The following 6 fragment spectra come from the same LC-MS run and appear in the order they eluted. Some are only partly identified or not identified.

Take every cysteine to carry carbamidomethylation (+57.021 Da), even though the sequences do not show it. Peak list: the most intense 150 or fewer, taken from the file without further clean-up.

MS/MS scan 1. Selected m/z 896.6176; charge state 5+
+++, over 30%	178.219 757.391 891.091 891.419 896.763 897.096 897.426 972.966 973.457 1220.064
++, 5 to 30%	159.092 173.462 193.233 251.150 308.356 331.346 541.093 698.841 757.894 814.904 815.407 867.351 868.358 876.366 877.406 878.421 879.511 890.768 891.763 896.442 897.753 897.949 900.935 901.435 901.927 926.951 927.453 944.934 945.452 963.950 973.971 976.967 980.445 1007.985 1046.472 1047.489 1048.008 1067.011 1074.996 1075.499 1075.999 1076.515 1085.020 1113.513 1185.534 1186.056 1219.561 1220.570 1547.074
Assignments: -
Candidate peptides: no reliable match

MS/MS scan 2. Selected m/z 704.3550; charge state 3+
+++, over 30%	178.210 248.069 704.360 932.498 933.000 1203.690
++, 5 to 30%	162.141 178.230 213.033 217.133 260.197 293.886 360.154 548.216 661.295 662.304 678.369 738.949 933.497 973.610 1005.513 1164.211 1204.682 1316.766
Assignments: 260.197 = y2 +IK, 973.610 = y8, 1203.690 = y10 +TE, 1316.766 = y11 +I, 932.498 = y16^2+, 248.069 = b2 +SC, 360.154 = internal-PFD, 548.216 = internal-PFDGM, 933.000 = y16^2+ isotope, 933.497 = y16^2+ 2nd isotope
Candidate peptides: {"SCPFDGMITETK(gg)GTVLIK": "fairly high"}

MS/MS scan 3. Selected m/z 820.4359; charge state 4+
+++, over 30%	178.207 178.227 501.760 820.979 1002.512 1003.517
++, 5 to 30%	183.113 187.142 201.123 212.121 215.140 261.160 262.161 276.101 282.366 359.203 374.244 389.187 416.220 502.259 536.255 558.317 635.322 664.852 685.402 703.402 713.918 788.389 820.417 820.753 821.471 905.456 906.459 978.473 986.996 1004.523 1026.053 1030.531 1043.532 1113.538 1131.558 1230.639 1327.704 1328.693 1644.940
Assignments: 703.402 = y6, 905.456 = y8 +SD, 1002.512 = y9 +P, 501.760 = y9^2+, 1131.558 = y10 +E, 1230.639 = y11 +V, 276.101 = b2 +M(ox)Q, 389.187 = b3 +I, 536.255 = b4 +F, 635.322 = b5 +V, 1113.538 = y10-H2O, 215.140 = internal-TL, 261.160 = internal-IF, 502.259 = y9^2+ isotope, 906.459 = y8 isotope, 1003.517 = y9 isotope, 1004.523 = y9 2nd isotope
Candidate peptides: {"M(ox)QIFVK(gg)TLTGK(gg)TITLEVEPSDTIENVK": "very low"}

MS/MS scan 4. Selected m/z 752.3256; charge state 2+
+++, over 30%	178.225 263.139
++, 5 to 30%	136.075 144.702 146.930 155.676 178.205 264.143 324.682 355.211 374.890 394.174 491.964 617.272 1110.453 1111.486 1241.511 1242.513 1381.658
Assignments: 263.139 = y2 +PF, 394.174 = y3 +M, 617.272 = b5, 1241.511 = b10, 264.143 = y2 isotope, 1242.513 = b10 isotope
Candidate peptides: {"GK(gg)DAMQSFMMPF": "fairly high"}

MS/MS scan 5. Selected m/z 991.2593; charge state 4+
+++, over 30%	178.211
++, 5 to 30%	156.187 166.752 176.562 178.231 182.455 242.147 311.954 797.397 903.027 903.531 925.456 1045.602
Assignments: 797.397 = y6, 925.456 = y7 +Q, 903.027 = b16^2+, 1045.602 = b19^2+ +PST, 903.531 = b16^2+ isotope
Candidate peptides: {"LK(gg)ELQGSAAVEKIPLIPSTPEEMSEMLQLCSYVR selected as M+1": "very low", "LKELQGSAAVEK(gg)IPLIPSTPEEMSEMLQLCSYVR selected as M+1": "very low"}

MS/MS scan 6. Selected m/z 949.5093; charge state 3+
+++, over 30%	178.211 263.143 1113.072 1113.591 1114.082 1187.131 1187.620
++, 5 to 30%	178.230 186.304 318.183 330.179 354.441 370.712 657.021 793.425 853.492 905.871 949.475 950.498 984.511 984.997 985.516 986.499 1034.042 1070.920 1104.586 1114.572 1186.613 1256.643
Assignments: 263.143 = y2 +LM, 330.179 = b2 +SK(gg), 853.492 = b7, 793.425 = b14^2+, 984.511 = b18^2+, 1034.042 = b19^2+ +V, 1113.072 = b21^2+ +TG, 1186.613 = b22^2+ +F, 1104.586 = b21-NH3^2+, 318.183 = internal-GFL
Candidate peptides: {"SK(gg)PIIAEPEIHGAQPLDGVTGFLVLM": "fairly high"}

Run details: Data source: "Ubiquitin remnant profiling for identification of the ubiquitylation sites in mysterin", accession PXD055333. Species: Homo sapiens. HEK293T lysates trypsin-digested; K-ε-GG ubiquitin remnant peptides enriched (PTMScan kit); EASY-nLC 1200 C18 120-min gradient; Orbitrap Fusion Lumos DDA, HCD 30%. Protein digestion was performed with trypsin. Which instrument and fragmentation? Orbitrap Fusion Lumos and HCD.